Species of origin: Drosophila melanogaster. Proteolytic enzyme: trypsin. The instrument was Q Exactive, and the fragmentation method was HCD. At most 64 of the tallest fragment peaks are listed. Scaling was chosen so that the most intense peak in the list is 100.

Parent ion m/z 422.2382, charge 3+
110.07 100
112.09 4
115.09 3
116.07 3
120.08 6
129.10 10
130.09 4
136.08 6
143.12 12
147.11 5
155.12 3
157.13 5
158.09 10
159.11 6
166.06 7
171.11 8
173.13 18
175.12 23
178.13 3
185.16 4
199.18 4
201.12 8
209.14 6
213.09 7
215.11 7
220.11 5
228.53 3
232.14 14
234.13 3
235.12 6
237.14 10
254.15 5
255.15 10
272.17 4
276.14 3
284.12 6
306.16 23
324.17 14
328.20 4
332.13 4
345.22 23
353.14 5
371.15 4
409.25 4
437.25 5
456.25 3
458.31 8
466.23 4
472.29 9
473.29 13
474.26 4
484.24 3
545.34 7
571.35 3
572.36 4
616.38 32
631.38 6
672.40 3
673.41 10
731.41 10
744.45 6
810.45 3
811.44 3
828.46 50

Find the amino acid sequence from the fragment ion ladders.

Precursor neutral mass is 1263.693 Da (m/z 422.2382, charge state 3+).

y series, read from the C-terminus, starting from water plus a proton (19.018):
y1 175.12: +156.10 = R
y2 232.14: +57.02 = G
y3 345.22: +113.08 = L/I
y4 458.31: +113.09 = L/I
y5 545.34: +87.03 = S
y6 616.38: +71.04 = A
y7 731.41: +115.03 = D
y8 828.46: +97.05 = P
Between the last y ion and the whole peptide (MH+): 436.24 = a gap, not read here

The b series is read from the N-terminus and starts from a proton (1.007):
b2 201.12: +200.11 = perhaps L/I + S, or T + V (order unknown)
b4 437.25: +236.13 = perhaps H + V (order unknown)

That gives (200.11 Da)(236.13 Da)PDASLLGR; these steps do not settle the rest. L stands for leucine or isoleucine, which have the same mass.

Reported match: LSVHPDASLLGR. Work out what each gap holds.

- LS: calculated 200.116, observed 200.11
- VH: calculated 236.127, observed 236.13
Peptide mass: 1263.694 Da (calculated).

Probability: 99%
Fragment annotation: 110.07 immonium H; 112.09 immonium R-NH3; 143.12 internal LG-CO; 158.09 y1-NH3+; 171.11 internal LG; 173.13 a2+; 175.12 y1+; 201.12 b2+; 209.14 internal VH-CO; 213.09 internal PD; 215.11 y2-NH3+; 232.14 y2+; 235.12 internal HP; 237.14 internal VH; 284.12 internal PDA; 306.16 internal SVH-H2O; 324.17 internal SVH; 328.20 y3-NH3+; 345.22 y3+; 371.15 internal PDAS; 409.25 a4+; 437.25 b4+; 458.31 y4+; 474.26 y9-H2O++; 484.24 internal PDASL; 545.34 y5+; 616.38 y6+; 731.41 y7+; 810.45 y8-H2O+; 811.44 y8-NH3+; 828.46 y8+